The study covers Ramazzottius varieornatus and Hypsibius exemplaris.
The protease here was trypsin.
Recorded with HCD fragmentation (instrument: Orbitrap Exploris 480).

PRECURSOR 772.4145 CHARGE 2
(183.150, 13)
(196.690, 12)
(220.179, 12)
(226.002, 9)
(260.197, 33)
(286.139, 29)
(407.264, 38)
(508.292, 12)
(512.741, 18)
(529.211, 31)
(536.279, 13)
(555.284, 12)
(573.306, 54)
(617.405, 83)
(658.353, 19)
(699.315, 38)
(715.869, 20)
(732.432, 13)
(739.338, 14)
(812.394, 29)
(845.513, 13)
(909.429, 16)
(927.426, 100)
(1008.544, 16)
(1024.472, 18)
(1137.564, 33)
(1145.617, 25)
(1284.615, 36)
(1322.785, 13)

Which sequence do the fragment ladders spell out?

The neutral mass of the precursor (m/z 772.4145, 2+) is 1542.814 Da.

y-ion series, C-terminus onward, starting at 19.018 (water plus a proton):
y2 260.197: +241.179 = a gap (could be K + L/I, in either order)
y3 407.264: +147.067 = F
y5 617.405: +210.141 = a gap (could be L/I + P, in either order)
y6 732.432: +115.027 = D
y7 845.513: +113.081 = L/I
y8 1008.544: +163.031 = M(+31.99)
y9 1145.617: +137.073 = H
From the end of the y ladder to the whole peptide (MH+): 398.20 = an unresolved gap

b-ion series, N-terminus onward, starting at 1.007 (a proton):
b ion 286.139: +285.132 = a gap (could be E + R, or V + W, in either order)
b ion 536.279: +250.140 = a gap (could be H + L/I, in either order)
b ion 699.315: +163.036 = M(+31.99)
b ion 812.394: +113.079 = L/I
b ion 927.426: +115.032 = D
b ion 1024.472: +97.046 = P
b ion 1137.564: +113.092 = L/I
b ion 1284.615: +147.051 = F
Delta (MH+ - H2O - last b): 241.20 = a gap (could be K + L/I, in either order)

From b 286.139, y 1145.617 and the neutral mass: 113.07 = L/I

What the steps support is {285.132}LHM[Dioxidation]LDPLF{241.179}; they leave the rest open. Each L may be isoleucine.

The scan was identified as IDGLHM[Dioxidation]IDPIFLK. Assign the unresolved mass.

IDG weighs 285.132, for the gap of 285.132.
LK weighs 241.179, for the gap of 241.179.
Total: 1542.812 Da calculated, 1542.814 Da from the precursor.

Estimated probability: 90%
Fragment assignments:
* 260.197 = y(2)+
* 286.139 = b(3)+
* 407.264 = y(3)+
* 508.292 = a(5)+
* 512.741 = b(9)++
* 529.211 = internal-HM[Dioxidation]ID
* 536.279 = b(5)+
* 573.306 = y(9)++
* 617.405 = y(5)+
* 658.353 = y(11)++
* 699.315 = b(6)+
* 715.869 = y(12)++
* 732.432 = y(6)+
* 812.394 = b(7)+
* 845.513 = y(7)+
* 909.429 = b(8)-H2O+
* 927.426 = b(8)+
* 1008.544 = y(8)+
* 1024.472 = b(9)+
* 1137.564 = b(10)+
* 1145.617 = y(9)+
* 1284.615 = b(11)+